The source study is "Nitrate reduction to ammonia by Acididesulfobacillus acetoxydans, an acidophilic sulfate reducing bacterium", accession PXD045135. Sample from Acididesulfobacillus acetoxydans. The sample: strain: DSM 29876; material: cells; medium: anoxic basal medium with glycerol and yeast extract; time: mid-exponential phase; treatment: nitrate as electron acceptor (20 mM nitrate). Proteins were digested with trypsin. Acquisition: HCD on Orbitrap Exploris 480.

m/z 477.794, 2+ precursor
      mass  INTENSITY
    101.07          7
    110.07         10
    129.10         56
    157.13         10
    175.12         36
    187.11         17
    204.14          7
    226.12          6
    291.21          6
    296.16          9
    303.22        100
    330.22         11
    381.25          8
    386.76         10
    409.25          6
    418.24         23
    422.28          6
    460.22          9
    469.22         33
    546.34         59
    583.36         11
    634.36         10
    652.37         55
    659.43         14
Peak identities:
mz,ion
101.07,immonium Q
175.12,y1
296.16,b3
303.22,y2
330.22,y5^2+
386.76,y6^2+
409.25,b4
418.24,y3
422.28,y7^2+
546.34,y4
634.36,b6-H2O
652.37,b6
659.43,y5
Call: (pyro)-QALIKDKR
Est. probability: 99%
Other candidates: none close
Formula: C42H75N13O12
Share of listed intensity explained: 67%
Source protein: Septum site-determining protein MinD (DEACI_0055, A0A8S0VVG4)
Organism: Acididesulfobacillus acetoxydans
Measured neutral mass: 953.573 Da
Stretches of unproven order: none